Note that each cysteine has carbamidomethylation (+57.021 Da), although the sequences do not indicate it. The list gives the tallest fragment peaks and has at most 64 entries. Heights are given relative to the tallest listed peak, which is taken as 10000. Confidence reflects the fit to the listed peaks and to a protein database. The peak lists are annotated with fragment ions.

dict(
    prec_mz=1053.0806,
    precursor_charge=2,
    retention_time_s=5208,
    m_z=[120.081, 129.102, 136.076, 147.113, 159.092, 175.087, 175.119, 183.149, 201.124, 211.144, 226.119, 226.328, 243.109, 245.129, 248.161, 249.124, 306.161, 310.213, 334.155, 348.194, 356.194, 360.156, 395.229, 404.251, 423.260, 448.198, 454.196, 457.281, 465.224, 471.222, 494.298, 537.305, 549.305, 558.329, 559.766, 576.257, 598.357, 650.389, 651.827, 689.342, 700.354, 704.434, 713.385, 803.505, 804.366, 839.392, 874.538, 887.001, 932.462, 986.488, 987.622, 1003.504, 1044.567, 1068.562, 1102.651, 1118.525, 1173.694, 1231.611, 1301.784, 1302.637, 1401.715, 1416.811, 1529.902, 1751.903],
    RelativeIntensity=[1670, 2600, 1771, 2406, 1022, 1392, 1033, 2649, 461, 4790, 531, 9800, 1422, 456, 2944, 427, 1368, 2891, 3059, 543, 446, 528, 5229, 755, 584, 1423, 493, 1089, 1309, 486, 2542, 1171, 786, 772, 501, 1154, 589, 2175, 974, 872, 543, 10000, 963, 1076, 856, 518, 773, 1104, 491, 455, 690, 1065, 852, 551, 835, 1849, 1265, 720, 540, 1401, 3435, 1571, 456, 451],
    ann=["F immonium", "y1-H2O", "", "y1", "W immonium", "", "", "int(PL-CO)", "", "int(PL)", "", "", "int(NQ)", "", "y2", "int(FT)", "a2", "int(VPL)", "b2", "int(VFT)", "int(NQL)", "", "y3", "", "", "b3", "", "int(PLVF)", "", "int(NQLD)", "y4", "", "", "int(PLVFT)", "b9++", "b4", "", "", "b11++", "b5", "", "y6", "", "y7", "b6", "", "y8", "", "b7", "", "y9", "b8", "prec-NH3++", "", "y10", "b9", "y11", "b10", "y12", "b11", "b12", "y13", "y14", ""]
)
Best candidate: FWNQLDKADIAVPLVFTK, probable
Chemical formula: C101H153N23O26 | Theoretical neutral mass: 2104.1357 Da | Precursor error: +5.2 ppm | Explained intensity: 71% | Cleavages seen: 15 of 17 | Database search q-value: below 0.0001 | From protein: Microtubule-associated protein 6 (Map6, Q63560) | Position in protein: 15-32 | Organism: Rattus norvegicus | Precursor neutral mass: 2104.147 Da | Stretches of unproven order: F1-W2, P13-L14

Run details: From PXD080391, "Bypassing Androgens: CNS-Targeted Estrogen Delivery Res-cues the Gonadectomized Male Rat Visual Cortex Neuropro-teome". The sample was taken from Rattus norvegicus. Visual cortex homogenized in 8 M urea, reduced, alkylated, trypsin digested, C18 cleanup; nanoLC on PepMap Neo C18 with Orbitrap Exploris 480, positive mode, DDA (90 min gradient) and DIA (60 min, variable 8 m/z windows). Sample details: strain: Brown Norway; material: visual cortex; treatment: orchiectomy. The protease used was trypsin. These spectra were measured on Orbitrap Exploris 480.